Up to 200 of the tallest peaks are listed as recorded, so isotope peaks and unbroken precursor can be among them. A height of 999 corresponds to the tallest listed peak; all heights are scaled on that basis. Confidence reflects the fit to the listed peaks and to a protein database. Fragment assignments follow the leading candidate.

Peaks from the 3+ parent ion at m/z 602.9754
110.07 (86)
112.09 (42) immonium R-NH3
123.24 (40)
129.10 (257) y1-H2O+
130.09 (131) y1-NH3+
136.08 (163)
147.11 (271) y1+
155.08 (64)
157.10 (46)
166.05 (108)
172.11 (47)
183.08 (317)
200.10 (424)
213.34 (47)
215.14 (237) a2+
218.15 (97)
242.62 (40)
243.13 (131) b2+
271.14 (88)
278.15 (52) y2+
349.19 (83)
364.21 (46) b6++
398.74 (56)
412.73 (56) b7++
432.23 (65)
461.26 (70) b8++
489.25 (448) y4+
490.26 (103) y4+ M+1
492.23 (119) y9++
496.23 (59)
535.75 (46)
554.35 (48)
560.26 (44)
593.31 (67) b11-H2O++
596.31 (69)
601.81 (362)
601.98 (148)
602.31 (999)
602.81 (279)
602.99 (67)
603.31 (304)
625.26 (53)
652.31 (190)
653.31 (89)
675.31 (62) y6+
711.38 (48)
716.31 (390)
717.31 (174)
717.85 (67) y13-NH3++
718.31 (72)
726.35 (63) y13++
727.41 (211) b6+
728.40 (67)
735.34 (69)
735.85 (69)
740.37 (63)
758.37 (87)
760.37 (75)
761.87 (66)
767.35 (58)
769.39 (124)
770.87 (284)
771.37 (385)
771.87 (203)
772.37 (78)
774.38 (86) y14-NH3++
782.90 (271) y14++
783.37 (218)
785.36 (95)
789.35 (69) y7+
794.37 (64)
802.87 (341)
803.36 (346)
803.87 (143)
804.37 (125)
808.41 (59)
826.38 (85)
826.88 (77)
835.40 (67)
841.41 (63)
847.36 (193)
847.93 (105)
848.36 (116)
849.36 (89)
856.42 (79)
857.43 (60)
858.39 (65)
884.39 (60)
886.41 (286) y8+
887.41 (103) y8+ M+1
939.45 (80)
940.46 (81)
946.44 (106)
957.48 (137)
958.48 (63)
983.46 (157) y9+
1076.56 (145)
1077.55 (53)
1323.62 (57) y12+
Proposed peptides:
  IELQRSPPPNADPNMK - 99%
Chemical formula: C77H127N23O25S
Matched intensity: 26%
Backbone bonds with an ion: 11 of 15
From protein: Far upstream element-binding protein 1 (Fubp1, Q91WJ8)
Order not shown by the fragments: I1-E2, R5-S6, A11-D12, P13-N14

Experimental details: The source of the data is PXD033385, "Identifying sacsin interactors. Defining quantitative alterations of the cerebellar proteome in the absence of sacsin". Species in the dataset: Homo sapiens and Mus musculus. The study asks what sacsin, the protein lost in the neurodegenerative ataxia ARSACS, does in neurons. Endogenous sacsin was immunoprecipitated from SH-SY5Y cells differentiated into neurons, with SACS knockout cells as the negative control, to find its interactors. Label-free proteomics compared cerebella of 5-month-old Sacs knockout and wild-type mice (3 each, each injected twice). Recorded for this sample: strain: C57BL/6; material: cerebellum; genotype: wild type; extract: whole tissue lysate (8 M urea); method: Orbitrap Exploris 480. Proteins were cut into peptides with trypsin. The data were collected using HCD fragmentation.